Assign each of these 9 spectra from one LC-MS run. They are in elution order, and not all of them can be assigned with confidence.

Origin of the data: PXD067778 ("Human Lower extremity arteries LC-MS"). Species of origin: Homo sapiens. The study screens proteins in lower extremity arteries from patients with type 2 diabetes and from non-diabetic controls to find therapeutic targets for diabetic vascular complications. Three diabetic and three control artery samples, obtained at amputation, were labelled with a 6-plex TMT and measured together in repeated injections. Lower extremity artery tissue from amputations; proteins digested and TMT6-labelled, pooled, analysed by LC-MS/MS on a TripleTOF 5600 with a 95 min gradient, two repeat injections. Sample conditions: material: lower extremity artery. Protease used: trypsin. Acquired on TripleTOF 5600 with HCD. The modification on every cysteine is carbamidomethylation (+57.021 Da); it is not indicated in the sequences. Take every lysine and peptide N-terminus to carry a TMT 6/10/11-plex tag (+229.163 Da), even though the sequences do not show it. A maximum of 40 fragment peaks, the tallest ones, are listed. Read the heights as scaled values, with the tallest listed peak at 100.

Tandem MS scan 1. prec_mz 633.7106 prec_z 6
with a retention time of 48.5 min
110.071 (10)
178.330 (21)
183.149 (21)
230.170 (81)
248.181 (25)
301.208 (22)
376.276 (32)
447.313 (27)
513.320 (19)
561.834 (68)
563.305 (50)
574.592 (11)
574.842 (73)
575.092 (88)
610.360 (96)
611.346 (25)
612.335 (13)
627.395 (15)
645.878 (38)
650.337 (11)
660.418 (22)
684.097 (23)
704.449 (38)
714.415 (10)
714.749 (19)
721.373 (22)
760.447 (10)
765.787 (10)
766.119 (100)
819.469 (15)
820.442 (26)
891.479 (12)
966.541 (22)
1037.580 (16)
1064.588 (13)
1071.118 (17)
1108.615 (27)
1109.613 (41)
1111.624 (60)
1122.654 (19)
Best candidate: GSGKPSRPSKPIVAMDPIAPPGKPQNPR via the M+1 peak
Probability: 0.70
Competing matches: something else (prob. 0.30)
Observed mass: 3796.220 Da (M+1 peak)
Peaks accounted for:
110.071 (10) <unknown>
178.330 (21) <unknown>
183.149 (21) <unknown>
230.170 (81) <cleaved tag>
248.181 (25) <unknown>
301.208 (22) <unknown>
376.276 (32) <unknown>
447.313 (27) <unknown>
513.320 (19) <unknown>
561.834 (68) <y8++>
563.305 (50) <unknown>
574.592 (11) <unknown>
574.842 (73) <unknown>
575.092 (88) <unknown>
610.360 (96) <y9++>
611.346 (25) <unknown>
612.335 (13) <unknown>
627.395 (15) <b12+++>
645.878 (38) <y10++>
650.337 (11) <unknown>
660.418 (22) <b13+++>
684.097 (23) <b14+++>
704.449 (38) <unknown>
714.415 (10) <unknown>
714.749 (19) <unknown>
721.373 (22) <unknown>
760.447 (10) <unknown>
765.787 (10) <unknown>
766.119 (100) <b16+++>
819.469 (15) <unknown>
820.442 (26) <unknown>
891.479 (12) <unknown>
966.541 (22) <unknown>
1037.580 (16) <unknown>
1064.588 (13) <unknown>
1071.118 (17) <unknown>
1108.615 (27) <unknown>
1109.613 (41) <unknown>
1111.624 (60) <unknown>
1122.654 (19) <y8>

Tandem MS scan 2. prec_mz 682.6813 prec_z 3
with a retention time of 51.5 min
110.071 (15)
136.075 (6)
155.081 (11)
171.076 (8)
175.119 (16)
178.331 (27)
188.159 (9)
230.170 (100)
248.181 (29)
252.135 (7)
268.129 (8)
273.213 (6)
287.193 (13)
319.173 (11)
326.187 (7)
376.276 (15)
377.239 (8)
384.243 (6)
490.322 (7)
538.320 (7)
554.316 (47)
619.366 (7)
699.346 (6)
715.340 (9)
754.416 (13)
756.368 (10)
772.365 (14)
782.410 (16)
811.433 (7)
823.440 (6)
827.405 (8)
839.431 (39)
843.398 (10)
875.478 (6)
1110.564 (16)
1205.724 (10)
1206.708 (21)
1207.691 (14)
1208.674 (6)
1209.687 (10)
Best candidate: GPP[Oxidation]GPMGPPGLAGPP[Oxidation]GESGR
Probability: 0.45
Competing matches: GPP[Oxidation]GPMGPP[Oxidation]GLAGPPGESGR (prob. 0.25); something else (prob. 0.30)
Observed mass: 2045.022 Da
Peaks accounted for (first sequence):
110.071 (15) <unknown>
136.075 (6) <unknown>
155.081 (11) <unknown>
171.076 (8) <unknown>
175.119 (16) <y1>
178.331 (27) <unknown>
188.159 (9) <unknown>
230.170 (100) <cleaved tag>
248.181 (29) <unknown>
252.135 (7) <int GPP>
268.129 (8) <int PP[Oxidation]G>
273.213 (6) <unknown>
287.193 (13) <b1>
319.173 (11) <y3>
326.187 (7) <unknown>
376.276 (15) <unknown>
377.239 (8) <unknown>
384.243 (6) <b2>
490.322 (7) <unknown>
538.320 (7) <unknown>
554.316 (47) <b4>
619.366 (7) <unknown>
699.346 (6) <unknown>
715.340 (9) <y7>
754.416 (13) <a6>
756.368 (10) <unknown>
772.365 (14) <y8>
782.410 (16) <b6>
811.433 (7) <a7>
823.440 (6) <unknown>
827.405 (8) <unknown>
839.431 (39) <b7>
843.398 (10) <y9>
875.478 (6) <unknown>
1110.564 (16) <y12>
1205.724 (10) <unknown>
1206.708 (21) <unknown>
1207.691 (14) <unknown>
1208.674 (6) <unknown>
1209.687 (10) <unknown>

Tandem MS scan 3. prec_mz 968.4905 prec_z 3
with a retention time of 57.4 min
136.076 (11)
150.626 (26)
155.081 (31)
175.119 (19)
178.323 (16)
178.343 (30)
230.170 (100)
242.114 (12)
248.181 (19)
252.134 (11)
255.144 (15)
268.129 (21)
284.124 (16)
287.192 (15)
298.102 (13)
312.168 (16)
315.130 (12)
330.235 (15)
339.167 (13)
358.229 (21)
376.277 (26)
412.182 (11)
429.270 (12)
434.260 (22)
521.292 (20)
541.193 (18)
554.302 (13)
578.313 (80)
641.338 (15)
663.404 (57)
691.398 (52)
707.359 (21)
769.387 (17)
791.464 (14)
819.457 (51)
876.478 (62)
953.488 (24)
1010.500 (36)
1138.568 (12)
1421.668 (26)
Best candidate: GFTGLQGLPGPPGPSGDQGASGPAGPSGPR via the M+1 peak
Probability: 0.40
Competing matches: GFTGLQ[Deamidated]GLPGPPGPSGDQGASGPAGPSGPR (prob. 0.20); something else (prob. 0.40)
Observed mass: 2902.450 Da (M+1 peak)
Peaks accounted for (first sequence):
136.076 (11) <unknown>
150.626 (26) <unknown>
155.081 (31) <unknown>
175.119 (19) <y1>
178.323 (16) <unknown>
178.343 (30) <unknown>
230.170 (100) <cleaved tag>
242.114 (12) <unknown>
248.181 (19) <unknown>
252.134 (11) <unknown>
255.144 (15) <y2-NH3>
268.129 (21) <unknown>
284.124 (16) <unknown>
287.192 (15) <b1>
298.102 (13) <unknown>
312.168 (16) <y3-NH3>
315.130 (12) <unknown>
330.235 (15) <unknown>
339.167 (13) <unknown>
358.229 (21) <unknown>
376.277 (26) <unknown>
412.182 (11) <unknown>
429.270 (12) <unknown>
434.260 (22) <b2>
521.292 (20) <unknown>
541.193 (18) <unknown>
554.302 (13) <unknown>
578.313 (80) <unknown>
641.338 (15) <y7>
663.404 (57) <unknown>
691.398 (52) <unknown>
707.359 (21) <unknown>
769.387 (17) <unknown>
791.464 (14) <unknown>
819.457 (51) <unknown>
876.478 (62) <unknown>
953.488 (24) <y11>
1010.500 (36) <y12>
1138.568 (12) <y13>
1421.668 (26) <unknown>

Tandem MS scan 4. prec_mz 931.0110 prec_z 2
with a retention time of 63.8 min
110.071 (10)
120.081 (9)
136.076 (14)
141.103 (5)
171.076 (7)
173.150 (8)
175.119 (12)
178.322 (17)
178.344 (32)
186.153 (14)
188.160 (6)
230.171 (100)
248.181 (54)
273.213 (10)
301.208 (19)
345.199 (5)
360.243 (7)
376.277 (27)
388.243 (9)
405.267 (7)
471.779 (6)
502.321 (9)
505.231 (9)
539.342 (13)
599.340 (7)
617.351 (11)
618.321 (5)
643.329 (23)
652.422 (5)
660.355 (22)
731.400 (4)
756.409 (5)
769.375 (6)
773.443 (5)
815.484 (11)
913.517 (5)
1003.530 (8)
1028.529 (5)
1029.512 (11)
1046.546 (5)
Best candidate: ASR[Deamidated]DIASDYLYK
Probability: 0.75
Competing matches: something else (prob. 0.25)
Observed mass: 1860.007 Da
Peaks accounted for:
110.071 (10) <unknown>
120.081 (9) <unknown>
136.076 (14) <Y immonium>
141.103 (5) <unknown>
171.076 (7) <unknown>
173.150 (8) <unknown>
175.119 (12) <unknown>
178.322 (17) <unknown>
178.344 (32) <unknown>
186.153 (14) <unknown>
188.160 (6) <unknown>
230.171 (100) <cleaved tag>
248.181 (54) <unknown>
273.213 (10) <a1>
301.208 (19) <b1>
345.199 (5) <unknown>
360.243 (7) <a2>
376.277 (27) <y1>
388.243 (9) <b2>
405.267 (7) <unknown>
471.779 (6) <unknown>
502.321 (9) <unknown>
505.231 (9) <unknown>
539.342 (13) <y2>
599.340 (7) <unknown>
617.351 (11) <unknown>
618.321 (5) <unknown>
643.329 (23) <b4-NH3>
652.422 (5) <y3>
660.355 (22) <b4>
731.400 (4) <unknown>
756.409 (5) <b5-NH3>
769.375 (6) <unknown>
773.443 (5) <b5>
815.484 (11) <y4>
913.517 (5) <unknown>
1003.530 (8) <unknown>
1028.529 (5) <b8-H2O>
1029.512 (11) <b8-NH3>
1046.546 (5) <b8>

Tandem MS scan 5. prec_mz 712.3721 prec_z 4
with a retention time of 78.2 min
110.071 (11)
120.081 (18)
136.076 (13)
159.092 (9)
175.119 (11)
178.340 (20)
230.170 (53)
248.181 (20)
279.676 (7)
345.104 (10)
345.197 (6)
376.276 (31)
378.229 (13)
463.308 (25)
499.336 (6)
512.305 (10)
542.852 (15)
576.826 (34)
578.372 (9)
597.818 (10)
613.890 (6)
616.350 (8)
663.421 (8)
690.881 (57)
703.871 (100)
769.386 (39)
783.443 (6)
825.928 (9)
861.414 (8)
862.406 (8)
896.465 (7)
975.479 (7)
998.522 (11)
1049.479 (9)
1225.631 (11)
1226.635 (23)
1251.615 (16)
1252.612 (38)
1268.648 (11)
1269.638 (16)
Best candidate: SEMKMEIDDLASNMETVSK via the M+1 peak
Probability: 0.90
Cleavages seen: 6 of 18; Protein's organism: Homo sapiens; Observed mass: 2845.459 Da (M+1 peak)
Peaks accounted for:
110.071 (11) <unknown>
120.081 (18) <unknown>
136.076 (13) <unknown>
159.092 (9) <unknown>
175.119 (11) <unknown>
178.340 (20) <unknown>
230.170 (53) <cleaved tag>
248.181 (20) <unknown>
279.676 (7) <unknown>
345.104 (10) <unknown>
345.197 (6) <unknown>
376.276 (31) <y1>
378.229 (13) <unknown>
463.308 (25) <y2>
499.336 (6) <unknown>
512.305 (10) <unknown>
542.852 (15) <unknown>
576.826 (34) <unknown>
578.372 (9) <unknown>
597.818 (10) <b6++>
613.890 (6) <unknown>
616.350 (8) <unknown>
663.421 (8) <y4>
690.881 (57) <unknown>
703.871 (100) <unknown>
769.386 (39) <b9++>
783.443 (6) <unknown>
825.928 (9) <b10++>
861.414 (8) <unknown>
862.406 (8) <unknown>
896.465 (7) <unknown>
975.479 (7) <unknown>
998.522 (11) <unknown>
1049.479 (9) <unknown>
1225.631 (11) <unknown>
1226.635 (23) <unknown>
1251.615 (16) <unknown>
1252.612 (38) <unknown>
1268.648 (11) <unknown>
1269.638 (16) <unknown>

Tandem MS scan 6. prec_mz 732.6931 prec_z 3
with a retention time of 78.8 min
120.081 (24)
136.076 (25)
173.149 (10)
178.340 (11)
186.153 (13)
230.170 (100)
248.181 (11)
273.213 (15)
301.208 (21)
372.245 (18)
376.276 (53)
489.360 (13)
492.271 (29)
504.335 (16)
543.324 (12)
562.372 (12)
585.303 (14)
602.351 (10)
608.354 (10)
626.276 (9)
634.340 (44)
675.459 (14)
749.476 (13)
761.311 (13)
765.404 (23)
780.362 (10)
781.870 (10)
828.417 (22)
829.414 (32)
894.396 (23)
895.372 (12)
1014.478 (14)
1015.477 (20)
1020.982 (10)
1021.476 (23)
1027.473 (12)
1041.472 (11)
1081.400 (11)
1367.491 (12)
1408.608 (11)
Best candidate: AAFDMFDADGGGDISVK with a sodium ion in place of a proton (+21.982 Da) (unlocalised)
Probability: 0.40
Competing matches: something else (prob. 0.60)
Observed mass: 2195.057 Da
Peaks accounted for:
120.081 (24) <F immonium>
136.076 (25) <unknown>
173.149 (10) <unknown>
178.340 (11) <unknown>
186.153 (13) <unknown>
230.170 (100) <cleaved tag>
248.181 (11) <unknown>
273.213 (15) <a1>
301.208 (21) <b1>
372.245 (18) <b2>
376.276 (53) <y1>
489.360 (13) <unknown>
492.271 (29) <unknown>
504.335 (16) <unknown>
543.324 (12) <unknown>
562.372 (12) <y3>
585.303 (14) <y10++>
602.351 (10) <unknown>
608.354 (10) <unknown>
626.276 (9) <unknown>
634.340 (44) <b4>
675.459 (14) <y4>
749.476 (13) <unknown>
761.311 (13) <unknown>
765.404 (23) <unknown>
780.362 (10) <unknown>
781.870 (10) <y13++>
828.417 (22) <unknown>
829.414 (32) <unknown>
894.396 (23) <unknown>
895.372 (12) <unknown>
1014.478 (14) <unknown>
1015.477 (20) <unknown>
1020.982 (10) <unknown>
1021.476 (23) <unknown>
1027.473 (12) <b7>
1041.472 (11) <unknown>
1081.400 (11) <unknown>
1367.491 (12) <unknown>
1408.608 (11) <unknown>

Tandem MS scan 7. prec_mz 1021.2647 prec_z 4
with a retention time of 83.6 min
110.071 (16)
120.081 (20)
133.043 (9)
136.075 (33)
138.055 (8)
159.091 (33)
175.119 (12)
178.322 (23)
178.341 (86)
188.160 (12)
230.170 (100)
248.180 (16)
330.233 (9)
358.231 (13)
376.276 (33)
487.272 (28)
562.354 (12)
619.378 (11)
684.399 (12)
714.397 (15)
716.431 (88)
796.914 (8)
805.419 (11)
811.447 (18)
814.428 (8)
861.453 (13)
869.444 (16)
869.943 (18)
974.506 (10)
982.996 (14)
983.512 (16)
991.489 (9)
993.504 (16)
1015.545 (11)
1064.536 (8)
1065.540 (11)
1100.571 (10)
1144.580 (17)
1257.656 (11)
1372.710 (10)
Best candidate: QEPVQFGEIGGHTQINYVQWYECGTTIPGKW via the M+1 peak
Probability: 0.90
Cleavages seen: 13 of 30; Protein's organism: Homo sapiens; Observed mass: 4081.030 Da (M+1 peak)
Peaks accounted for:
110.071 (16) <H immonium>
120.081 (20) <F immonium>
133.043 (9) <C(cam) immonium>
136.075 (33) <Y immonium>
138.055 (8) <unknown>
159.091 (33) <W immonium>
175.119 (12) <unknown>
178.322 (23) <unknown>
178.341 (86) <unknown>
188.160 (12) <unknown>
230.170 (100) <cleaved tag>
248.180 (16) <unknown>
330.233 (9) <a1>
358.231 (13) <b1>
376.276 (33) <unknown>
487.272 (28) <b2>
562.354 (12) <y2>
619.378 (11) <y3>
684.399 (12) <unknown>
714.397 (15) <unknown>
716.431 (88) <y4>
796.914 (8) <b13-NH3++>
805.419 (11) <b13++>
811.447 (18) <b5>
814.428 (8) <unknown>
861.453 (13) <unknown>
869.444 (16) <b14++>
869.943 (18) <b14++ 13C>
974.506 (10) <b16-NH3++>
982.996 (14) <b16++>
983.512 (16) <unknown>
991.489 (9) <unknown>
993.504 (16) <unknown>
1015.545 (11) <b7>
1064.536 (8) <b17++>
1065.540 (11) <unknown>
1100.571 (10) <unknown>
1144.580 (17) <b8>
1257.656 (11) <b9>
1372.710 (10) <unknown>

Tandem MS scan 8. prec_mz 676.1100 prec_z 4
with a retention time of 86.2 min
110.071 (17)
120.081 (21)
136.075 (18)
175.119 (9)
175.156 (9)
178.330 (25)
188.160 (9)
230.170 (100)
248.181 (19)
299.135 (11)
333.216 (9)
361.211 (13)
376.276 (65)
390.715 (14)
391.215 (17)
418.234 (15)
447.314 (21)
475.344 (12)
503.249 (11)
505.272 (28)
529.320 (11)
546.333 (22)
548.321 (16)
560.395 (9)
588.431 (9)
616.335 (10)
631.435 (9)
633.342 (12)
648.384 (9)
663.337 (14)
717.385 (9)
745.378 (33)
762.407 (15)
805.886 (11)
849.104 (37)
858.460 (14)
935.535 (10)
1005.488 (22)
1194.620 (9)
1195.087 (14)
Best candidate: MGPTELLIEMEDWKGDK with a sodium ion in place of a proton (+21.982 Da); the site is not settled
Probability: 0.90
Protein's organism: Homo sapiens; Observed mass: 2700.411 Da
Peaks accounted for:
110.071 (17) <unknown>
120.081 (21) <unknown>
136.075 (18) <unknown>
175.119 (9) <unknown>
175.156 (9) <unknown>
178.330 (25) <unknown>
188.160 (9) <unknown>
230.170 (100) <cleaved tag>
248.181 (19) <unknown>
299.135 (11) <unknown>
333.216 (9) <a1>
361.211 (13) <b1>
376.276 (65) <y1>
390.715 (14) <unknown>
391.215 (17) <unknown>
418.234 (15) <b2>
447.314 (21) <unknown>
475.344 (12) <unknown>
503.249 (11) <unknown>
505.272 (28) <unknown>
529.320 (11) <unknown>
546.333 (22) <y5++>
548.321 (16) <y3>
560.395 (9) <unknown>
588.431 (9) <unknown>
616.335 (10) <b4>
631.435 (9) <unknown>
633.342 (12) <unknown>
648.384 (9) <unknown>
663.337 (14) <unknown>
717.385 (9) <a5>
745.378 (33) <b5>
762.407 (15) <unknown>
805.886 (11) <unknown>
849.104 (37) <unknown>
858.460 (14) <b6>
935.535 (10) <unknown>
1005.488 (22) <unknown>
1194.620 (9) <unknown>
1195.087 (14) <unknown>

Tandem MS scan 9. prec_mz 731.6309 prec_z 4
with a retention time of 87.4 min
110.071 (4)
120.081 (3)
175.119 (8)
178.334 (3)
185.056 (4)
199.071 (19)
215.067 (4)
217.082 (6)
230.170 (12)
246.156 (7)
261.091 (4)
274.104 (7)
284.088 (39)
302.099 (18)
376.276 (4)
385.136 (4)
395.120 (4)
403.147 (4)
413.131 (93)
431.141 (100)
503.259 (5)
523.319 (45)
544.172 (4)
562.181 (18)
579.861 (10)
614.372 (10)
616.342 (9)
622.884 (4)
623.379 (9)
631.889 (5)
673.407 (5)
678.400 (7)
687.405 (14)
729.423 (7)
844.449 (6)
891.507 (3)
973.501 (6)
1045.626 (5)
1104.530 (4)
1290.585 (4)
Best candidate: KLETDISQMQGEMEDILQEAR via the M+1 peak
Probability: 0.99
Cleavages seen: 13 of 20; Protein's organism: Homo sapiens; Observed mass: 2922.494 Da (M+1 peak)
Peaks accounted for:
110.071 (4) <unknown>
120.081 (3) <unknown>
175.119 (8) <y1>
178.334 (3) <unknown>
185.056 (4) <unknown>
199.071 (19) <unknown>
215.067 (4) <unknown>
217.082 (6) <unknown>
230.170 (12) <cleaved tag>
246.156 (7) <y2>
261.091 (4) <unknown>
274.104 (7) <unknown>
284.088 (39) <unknown>
302.099 (18) <unknown>
376.276 (4) <unknown>
385.136 (4) <unknown>
395.120 (4) <unknown>
403.147 (4) <unknown>
413.131 (93) <unknown>
431.141 (100) <unknown>
503.259 (5) <y4>
523.319 (45) <b5++>
544.172 (4) <unknown>
562.181 (18) <unknown>
579.861 (10) <b6++>
614.372 (10) <b7-H2O++>
616.342 (9) <y5>
622.884 (4) <unknown>
623.379 (9) <b7++>
631.889 (5) <unknown>
673.407 (5) <unknown>
678.400 (7) <b8-H2O++>
687.405 (14) <b8++>
729.423 (7) <y6>
844.449 (6) <y7>
891.507 (3) <unknown>
973.501 (6) <y8>
1045.626 (5) <b5>
1104.530 (4) <y9>
1290.585 (4) <y11>